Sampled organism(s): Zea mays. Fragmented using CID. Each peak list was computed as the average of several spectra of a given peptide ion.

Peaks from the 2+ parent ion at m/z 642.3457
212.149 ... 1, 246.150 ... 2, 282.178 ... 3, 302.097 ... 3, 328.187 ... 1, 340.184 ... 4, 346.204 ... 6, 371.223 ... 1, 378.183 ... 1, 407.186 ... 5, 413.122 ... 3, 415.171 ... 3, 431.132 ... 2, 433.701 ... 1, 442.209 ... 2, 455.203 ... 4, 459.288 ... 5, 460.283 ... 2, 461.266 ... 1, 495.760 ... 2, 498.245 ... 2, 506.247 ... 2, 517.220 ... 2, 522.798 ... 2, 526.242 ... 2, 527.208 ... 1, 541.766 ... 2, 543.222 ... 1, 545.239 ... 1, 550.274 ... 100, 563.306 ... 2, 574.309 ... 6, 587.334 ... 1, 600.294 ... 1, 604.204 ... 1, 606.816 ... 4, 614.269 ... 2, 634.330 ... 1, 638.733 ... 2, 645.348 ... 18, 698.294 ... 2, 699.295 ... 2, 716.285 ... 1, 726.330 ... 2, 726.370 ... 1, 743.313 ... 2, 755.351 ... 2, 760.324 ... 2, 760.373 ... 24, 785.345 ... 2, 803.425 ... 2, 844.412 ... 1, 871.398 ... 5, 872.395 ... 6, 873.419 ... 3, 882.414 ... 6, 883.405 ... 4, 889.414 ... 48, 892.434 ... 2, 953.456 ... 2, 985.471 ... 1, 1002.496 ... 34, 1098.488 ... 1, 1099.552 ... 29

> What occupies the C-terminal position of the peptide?
Lysine, written K.

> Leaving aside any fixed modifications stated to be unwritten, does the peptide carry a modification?
No, none.

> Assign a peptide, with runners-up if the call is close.
- ALPLEDADIQAK | 99%

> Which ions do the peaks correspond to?
y(10)²⁺ 550.27
y(8) 889.41
y(9) 1002.50
y(10) 1099.55
y(7) 760.37
y(6) 645.35
y(5) 574.31
y(3) 346.20
y(8)-NH3 872.40
y(8)-H2O 871.40
y(4) 459.29
int(PLED) 455.20
y(11)²⁺ 606.82
int(PLE) 340.18
b(3) 282.18
int(DAD) 302.10
int(DADI) 415.17
y(10)-NH3²⁺ 541.77
int(EDAD) 431.13
int(PLEDA) 526.24
y(4) 13C 460.28
y(9)-NH3 985.47

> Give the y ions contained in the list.
y3, y4, y5, y6, y7, y8, y9, y10 and y11.

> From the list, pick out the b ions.
b3.